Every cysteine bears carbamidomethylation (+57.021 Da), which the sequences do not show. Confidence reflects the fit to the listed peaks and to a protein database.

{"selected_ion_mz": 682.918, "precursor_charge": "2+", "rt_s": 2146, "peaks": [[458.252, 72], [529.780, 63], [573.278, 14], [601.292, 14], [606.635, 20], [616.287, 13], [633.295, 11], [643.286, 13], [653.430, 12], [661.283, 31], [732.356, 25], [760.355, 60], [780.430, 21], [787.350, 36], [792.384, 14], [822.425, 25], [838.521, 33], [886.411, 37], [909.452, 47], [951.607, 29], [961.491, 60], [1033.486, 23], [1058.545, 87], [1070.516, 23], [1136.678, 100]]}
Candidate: KVAILGAAGGIGQPL
Certainty: 0.65
Neutral mass: 1363.821 Da
Identified fragments: b7 653.43, b10 +AGG 838.52, b11 +I 951.61, b13 +GQ 1136.68

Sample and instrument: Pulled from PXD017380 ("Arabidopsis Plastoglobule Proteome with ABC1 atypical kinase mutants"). Source organism: Arabidopsis thaliana. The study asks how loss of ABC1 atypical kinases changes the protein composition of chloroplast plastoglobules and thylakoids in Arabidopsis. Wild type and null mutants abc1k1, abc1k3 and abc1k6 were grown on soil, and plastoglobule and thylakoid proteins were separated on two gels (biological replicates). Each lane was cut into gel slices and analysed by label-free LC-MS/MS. Sample conditions: strain: Col-0; time: 2.5 weeks growth; medium: soil, 16 hour photoperiod. The proteins were cleaved with trypsin. Note that the instrument was Q Exactive.